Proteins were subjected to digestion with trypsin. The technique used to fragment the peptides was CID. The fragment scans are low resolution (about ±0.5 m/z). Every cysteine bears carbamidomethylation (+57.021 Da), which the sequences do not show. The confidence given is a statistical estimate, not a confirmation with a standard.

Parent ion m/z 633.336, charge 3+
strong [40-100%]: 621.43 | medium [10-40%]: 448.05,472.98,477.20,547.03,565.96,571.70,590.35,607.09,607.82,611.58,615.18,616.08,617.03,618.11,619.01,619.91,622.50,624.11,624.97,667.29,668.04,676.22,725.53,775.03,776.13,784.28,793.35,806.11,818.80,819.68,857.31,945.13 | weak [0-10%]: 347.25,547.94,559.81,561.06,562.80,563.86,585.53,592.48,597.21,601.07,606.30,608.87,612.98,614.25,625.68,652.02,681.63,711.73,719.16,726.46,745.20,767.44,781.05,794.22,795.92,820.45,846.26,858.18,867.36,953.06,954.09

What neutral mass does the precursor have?
The expression (m/z − 1.00728) × 3 evaluates to 1896.986 Da.

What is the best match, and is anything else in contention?
ALQYSPDAVFSTAVTSLK (0.99)

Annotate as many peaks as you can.
* 448.05 = y(4)
* 472.98 = b(9)^2
* 477.20 = y(9)^2
* 547.03 = y(5)
* 547.94 = y(5) isotope
* 590.35 = b(11)^2
* 601.07 = y(6)-NH3
* 676.22 = b(13)^2
* 711.73 = y(14)^2
* 719.16 = y(7)
* 725.53 = b(14)^2
* 775.03 = b(7)
* 776.13 = b(15)^2
* 793.35 = y(15)^2
* 806.11 = y(8)
* 846.26 = b(8)
* 857.31 = y(16)^2
* 867.36 = b(17)-H2O^2
* 945.13 = b(9)

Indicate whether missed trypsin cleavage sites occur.
No site was missed.

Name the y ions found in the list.
y4, y5, y7, y8, y9, y14, y15 and y16.